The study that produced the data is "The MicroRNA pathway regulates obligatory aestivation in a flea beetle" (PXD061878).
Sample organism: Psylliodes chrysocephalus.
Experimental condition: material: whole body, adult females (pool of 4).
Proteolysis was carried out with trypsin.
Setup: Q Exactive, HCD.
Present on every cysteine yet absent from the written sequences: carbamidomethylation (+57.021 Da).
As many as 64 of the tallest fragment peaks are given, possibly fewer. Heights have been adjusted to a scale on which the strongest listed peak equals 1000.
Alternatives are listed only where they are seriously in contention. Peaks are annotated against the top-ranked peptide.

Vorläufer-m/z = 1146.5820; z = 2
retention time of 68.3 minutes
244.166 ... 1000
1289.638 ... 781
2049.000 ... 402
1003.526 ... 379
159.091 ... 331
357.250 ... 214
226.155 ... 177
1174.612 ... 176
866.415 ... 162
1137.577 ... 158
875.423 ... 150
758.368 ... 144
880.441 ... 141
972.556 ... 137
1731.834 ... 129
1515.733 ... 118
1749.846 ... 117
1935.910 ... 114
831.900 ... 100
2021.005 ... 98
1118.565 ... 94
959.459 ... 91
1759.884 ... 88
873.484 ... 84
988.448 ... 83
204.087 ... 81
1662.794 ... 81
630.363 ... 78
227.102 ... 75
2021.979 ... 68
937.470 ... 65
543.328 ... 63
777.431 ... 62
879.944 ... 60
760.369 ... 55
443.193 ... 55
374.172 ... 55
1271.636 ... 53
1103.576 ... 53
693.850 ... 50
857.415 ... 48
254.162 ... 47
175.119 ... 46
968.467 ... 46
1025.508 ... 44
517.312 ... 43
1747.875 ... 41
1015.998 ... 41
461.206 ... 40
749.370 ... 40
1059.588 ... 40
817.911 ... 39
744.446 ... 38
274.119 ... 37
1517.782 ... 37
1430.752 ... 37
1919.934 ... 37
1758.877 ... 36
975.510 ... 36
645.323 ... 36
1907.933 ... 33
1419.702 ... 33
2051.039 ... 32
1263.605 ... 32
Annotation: {"244.166": "y2 +PK", "357.250": "y3 +L", "543.328": "y4 +W", "630.363": "y5 +S", "777.431": "y6 +F", "1003.526": "y8 +PE", "1118.565": "y9 +D", "254.162": "b2 +RP", "744.446": "b6", "873.484": "b7 +E", "972.556": "b8 +V", "1059.588": "b9 +S", "1174.612": "b10 +D", "1289.638": "b11 +D", "645.323": "b11 2+", "693.850": "b12 2+ +P", "1515.733": "b13 +E", "758.368": "b13 2+", "1662.794": "b14 +F", "831.900": "b14 2+", "1749.846": "b15 +S", "875.423": "b15 2+", "1935.910": "b16 +W", "968.467": "b16 2+", "2049.000": "b17 +L", "226.155": "y2-H2O", "2021.005": "y17-H2O", "2021.979": "y17-NH3", "1271.636": "b11-H2O", "749.370": "b13-H2O 2+", "1731.834": "b15-H2O", "866.415": "b15-H2O 2+", "959.459": "b16-H2O 2+", "1015.998": "b17-H2O 2+", "1907.933": "a16", "1137.577": "parent-H2O 2+", "227.102": "PE internal", "274.119": "SW internal", "374.172": "PEF internal", "461.206": "PEFS internal", "760.369": "PEFSWL internal", "159.091": "imm(W)"}
Interpretation: RPLTYIEVSDDPEFSWLPK (99%)
Mods: none | Formula: C107H158N24O32 | Calculated mass: 2291.1474 Da | Error: +0.9 ppm | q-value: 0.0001 | Organism: Psylliodes chrysocephalus | Residues the ladder does not order: R1-P2, L3-I6, P18-K19